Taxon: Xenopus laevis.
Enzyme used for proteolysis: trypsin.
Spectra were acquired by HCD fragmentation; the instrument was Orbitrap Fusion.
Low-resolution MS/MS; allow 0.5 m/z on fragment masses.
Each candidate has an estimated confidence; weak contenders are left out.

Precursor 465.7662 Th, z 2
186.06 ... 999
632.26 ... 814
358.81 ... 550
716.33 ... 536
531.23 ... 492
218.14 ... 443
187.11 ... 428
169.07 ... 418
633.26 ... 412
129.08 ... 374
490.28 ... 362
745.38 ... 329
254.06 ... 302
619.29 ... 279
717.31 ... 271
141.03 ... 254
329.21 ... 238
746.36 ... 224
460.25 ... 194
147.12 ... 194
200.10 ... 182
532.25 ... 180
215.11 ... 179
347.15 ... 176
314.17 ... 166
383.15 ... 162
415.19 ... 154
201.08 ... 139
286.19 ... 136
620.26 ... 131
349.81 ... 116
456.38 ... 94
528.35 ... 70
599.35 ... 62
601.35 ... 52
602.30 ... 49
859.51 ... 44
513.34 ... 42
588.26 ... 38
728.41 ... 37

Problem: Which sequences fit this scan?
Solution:
- ANITALEAK - confident, 99%

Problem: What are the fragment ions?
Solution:
- y1-H2O, 129.08
- y1, 147.12
- b2-NH3, 169.07
- b2, 186.06
- y2-H2O, 200.10
- y2, 218.14
- y3-H2O, 329.21
- y3, 347.15
- b4-NH3, 383.15
- y4, 460.25
- y5-H2O, 513.34
- y5, 531.23
- y5 M+1, 532.25
- y6, 632.26
- y6 M+1, 633.26
- y7-NH3, 728.41
- y7, 745.38
- y8, 859.51